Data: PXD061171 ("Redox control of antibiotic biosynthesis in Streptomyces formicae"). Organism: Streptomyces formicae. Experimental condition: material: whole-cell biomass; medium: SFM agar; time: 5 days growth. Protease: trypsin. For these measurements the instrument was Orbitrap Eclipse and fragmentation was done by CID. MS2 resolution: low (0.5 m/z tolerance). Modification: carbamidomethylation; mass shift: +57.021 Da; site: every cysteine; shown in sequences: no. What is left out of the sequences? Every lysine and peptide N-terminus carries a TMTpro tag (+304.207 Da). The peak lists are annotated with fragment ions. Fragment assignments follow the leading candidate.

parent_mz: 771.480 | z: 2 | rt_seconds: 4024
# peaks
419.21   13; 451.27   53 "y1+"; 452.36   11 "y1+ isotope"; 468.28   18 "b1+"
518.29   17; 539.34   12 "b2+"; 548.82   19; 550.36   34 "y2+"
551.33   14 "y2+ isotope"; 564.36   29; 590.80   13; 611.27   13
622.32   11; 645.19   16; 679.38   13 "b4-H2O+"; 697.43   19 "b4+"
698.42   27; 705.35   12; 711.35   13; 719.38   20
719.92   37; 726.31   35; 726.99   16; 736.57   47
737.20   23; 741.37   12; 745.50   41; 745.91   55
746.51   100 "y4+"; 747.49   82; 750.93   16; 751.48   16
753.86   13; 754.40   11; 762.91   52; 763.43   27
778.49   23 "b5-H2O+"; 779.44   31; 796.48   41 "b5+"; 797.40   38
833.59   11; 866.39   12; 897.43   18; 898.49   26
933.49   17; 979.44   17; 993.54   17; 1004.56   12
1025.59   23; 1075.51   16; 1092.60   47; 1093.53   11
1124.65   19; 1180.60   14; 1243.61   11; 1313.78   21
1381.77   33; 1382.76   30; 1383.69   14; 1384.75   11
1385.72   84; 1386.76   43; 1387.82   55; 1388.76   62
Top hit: YAASVPVVK
Confidence: 99%
Modified residues: only the fixed ones | Elemental formula: C60[13C]14H122N12[15N]4O18 | Calculated mass: 1540.9474 Da | Matched intensity: 20% | Backbone bonds with an ion: 6 of 8 | Measured neutral mass: 1540.945 Da | Peptide ends: one end was not made by the enzyme | Order not fixed by the main ion series: A3-S4, P6-V7